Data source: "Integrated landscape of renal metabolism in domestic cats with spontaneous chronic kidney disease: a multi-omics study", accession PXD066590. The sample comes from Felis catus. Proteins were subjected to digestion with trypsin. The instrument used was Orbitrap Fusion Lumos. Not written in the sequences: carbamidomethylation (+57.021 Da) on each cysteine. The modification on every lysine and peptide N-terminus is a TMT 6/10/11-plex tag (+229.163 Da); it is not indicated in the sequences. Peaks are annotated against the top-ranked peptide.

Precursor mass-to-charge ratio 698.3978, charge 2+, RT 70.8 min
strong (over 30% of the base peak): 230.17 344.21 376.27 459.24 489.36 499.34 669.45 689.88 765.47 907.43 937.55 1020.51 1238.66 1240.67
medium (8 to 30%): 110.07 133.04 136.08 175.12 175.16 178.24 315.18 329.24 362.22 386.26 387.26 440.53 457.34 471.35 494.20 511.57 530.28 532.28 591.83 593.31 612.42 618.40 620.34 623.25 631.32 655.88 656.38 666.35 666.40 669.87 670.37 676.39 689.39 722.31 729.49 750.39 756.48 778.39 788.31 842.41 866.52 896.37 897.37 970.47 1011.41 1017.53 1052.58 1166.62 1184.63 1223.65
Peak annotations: tag ion = 230.17, b1 = 344.21, y1 = 376.27, b2 = 459.24, y2-H2O = 471.35, y2 = 489.36, b3 = 530.28, y3 = 618.40, b4 = 631.32, prec-H2O^2 = 689.39, prec-NH3^2 = 689.88, a5 = 750.39, y4 = 765.47, b5 = 778.39, y5 = 866.52, b6 = 907.43, y6 = 937.55, b7 = 1020.51, y7 = 1052.58
ID: NDATFEIK
P(correct): 99%
Formula: C57[13C]8H104N12[15N]2O19; Theoretical neutral mass: 1394.7811 Da; Error: -0.1 ppm; Bonds covered: 7 of 7; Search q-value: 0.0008; Protein's organism: Felis catus; Precursor neutral mass: 1394.781 Da; Specificity: one end was not made by the enzyme; Residues the ladder does not order: none